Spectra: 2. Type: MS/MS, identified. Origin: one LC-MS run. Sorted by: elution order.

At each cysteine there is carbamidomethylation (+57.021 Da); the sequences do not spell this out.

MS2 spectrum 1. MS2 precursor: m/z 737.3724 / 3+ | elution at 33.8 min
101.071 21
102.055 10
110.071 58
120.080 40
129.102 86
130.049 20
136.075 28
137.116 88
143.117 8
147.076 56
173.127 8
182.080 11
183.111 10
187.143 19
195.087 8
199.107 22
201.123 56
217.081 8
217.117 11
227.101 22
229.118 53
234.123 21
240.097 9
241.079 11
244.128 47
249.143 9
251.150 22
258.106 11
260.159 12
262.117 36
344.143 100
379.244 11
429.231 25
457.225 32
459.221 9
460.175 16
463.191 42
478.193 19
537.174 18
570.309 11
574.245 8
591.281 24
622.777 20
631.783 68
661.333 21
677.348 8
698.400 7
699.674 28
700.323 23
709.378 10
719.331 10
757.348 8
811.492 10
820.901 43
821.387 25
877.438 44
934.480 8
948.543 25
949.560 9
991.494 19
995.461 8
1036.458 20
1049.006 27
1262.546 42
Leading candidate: IDDLIKLHPESKDDKHGSY - secure, 99%
Modifications: none | Chemical formula: C97H152N26O33 | Precursor mass error: -2.8 ppm | Backbone bonds with an ion: 12 of 18 | Protein match: T-complex protein 1 subunit alpha (TCP1, P17987)
Matched peaks: 182.080 = y1 | 463.191 = y4 | 591.281 = y5 | 1036.458 = y9 | 1262.546 = y11 | 631.783 = y11++ | 820.901 = y14++ | 877.438 = y15++ | 991.494 = y17++ | 661.333 = y17+++ | 1049.006 = y18++ | 699.674 = y18+++ | 229.118 = b2 | 344.143 = b3 | 457.225 = b4 | 570.309 = b5 | 698.400 = b6 | 811.492 = b7 | 948.543 = b8 | 574.245 = y10-H2O++ | 622.777 = y11-H2O++ | 934.480 = b16-NH3++ | 201.123 = a2 | 429.231 = a4 | 195.087 = int. HG | 199.107 = int. PE-CO | 217.081 = int. ES | 227.101 = int. PE | 244.128 = int. KD | 251.150 = int. LH | 379.244 = int. KLH | 102.055 = immonium E | 110.071 = immonium H | 136.075 = immonium Y

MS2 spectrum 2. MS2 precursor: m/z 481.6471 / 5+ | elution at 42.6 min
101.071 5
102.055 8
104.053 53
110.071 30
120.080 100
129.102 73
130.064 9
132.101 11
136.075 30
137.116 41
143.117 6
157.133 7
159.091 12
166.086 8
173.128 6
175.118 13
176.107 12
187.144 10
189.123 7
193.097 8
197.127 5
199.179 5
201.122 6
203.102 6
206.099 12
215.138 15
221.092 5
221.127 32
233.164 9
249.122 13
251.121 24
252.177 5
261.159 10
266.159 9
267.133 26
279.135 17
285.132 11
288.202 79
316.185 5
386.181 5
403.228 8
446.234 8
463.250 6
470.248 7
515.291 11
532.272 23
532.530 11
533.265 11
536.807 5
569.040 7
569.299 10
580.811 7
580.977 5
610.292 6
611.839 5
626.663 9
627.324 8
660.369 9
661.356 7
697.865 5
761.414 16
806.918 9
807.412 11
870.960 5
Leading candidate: MFTFHKFAGDKGYLTKEDLR - secure, 99%
Modifications: none | Chemical formula: C111H166N28O30S | Precursor mass error: -2.3 ppm | Backbone bonds with an ion: 11 of 19 | Protein match: Protein S100-A10 (S100A10, P60903)
Matched peaks: 175.118 = y1 | 288.202 = y2 | 403.228 = y3 | 532.272 = y4 | 660.369 = y5 | 761.414 = y6 | 611.839 = y10++ | 697.865 = y12++ | 806.918 = y14++ | 870.960 = y15++ | 580.977 = y15+++ | 626.663 = y16+++ | 251.121 = a2 | 187.144 = int. LT-CO | 193.097 = int. GY-CO | 197.127 = int. LT-H2O | 215.138 = int. LT | 221.092 = int. GY | 221.127 = int. FT-CO | 249.122 = int. FT | 266.159 = int. HK | 285.132 = int. FH | 386.181 = int. TFH | 102.055 = immonium E | 104.053 = immonium M | 110.071 = immonium H | 120.080 = immonium F | 136.075 = immonium Y

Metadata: Organism(s): Homo sapiens. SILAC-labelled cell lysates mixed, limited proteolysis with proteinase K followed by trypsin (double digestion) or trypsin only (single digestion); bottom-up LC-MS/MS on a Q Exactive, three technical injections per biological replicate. Note that fragmentation was by HCD.